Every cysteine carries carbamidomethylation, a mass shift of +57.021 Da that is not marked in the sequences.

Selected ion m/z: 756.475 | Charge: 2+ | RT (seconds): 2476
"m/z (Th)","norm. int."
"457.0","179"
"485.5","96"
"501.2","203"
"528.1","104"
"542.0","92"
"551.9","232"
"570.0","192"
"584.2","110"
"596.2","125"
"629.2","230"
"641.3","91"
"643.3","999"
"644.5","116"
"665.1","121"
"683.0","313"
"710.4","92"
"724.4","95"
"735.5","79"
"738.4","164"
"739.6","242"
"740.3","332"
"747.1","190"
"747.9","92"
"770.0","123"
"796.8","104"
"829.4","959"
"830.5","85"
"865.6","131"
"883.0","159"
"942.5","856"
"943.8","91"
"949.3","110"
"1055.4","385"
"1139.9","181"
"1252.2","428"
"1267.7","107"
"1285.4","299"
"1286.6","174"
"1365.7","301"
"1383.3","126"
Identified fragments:
  501.2 y5
  629.2 y6
  829.4 y8
  942.5 y9
  1055.4 y10
  528.1 y10^2+
  1285.4 y12
  643.3 y12^2+
  457.0 b4
  570.0 b5
  683.0 b6
  1365.7 b13
  551.9 b5-H2O
  665.1 b6-H2O
  542.0 a5
  747.1 prec-H2O^2+
  830.5 y8 iso1
Candidates: {"LITELLAEKGALLK": "confident"}
Monoisotopic mass: 1510.9334 Da
Matched intensity: 63%
Protein: Isoleucine--tRNA ligase (ileS, A0A2T5IR36)
Protein positions: 371-384
Species: Trichococcus patagoniensis

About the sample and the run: Source species: Trichococcus patagoniensis. Conditions of this sample: strain: DSM 18806T; material: cells; treatment: growth at 30 °C; extract: French press lysate, in-gel tryptic digest; fraction: gel slice a. Protein digestion was performed with trypsin. Which instrument and fragmentation? LTQ Orbitrap and CID. The fragment scans are low resolution (about ±0.5 m/z).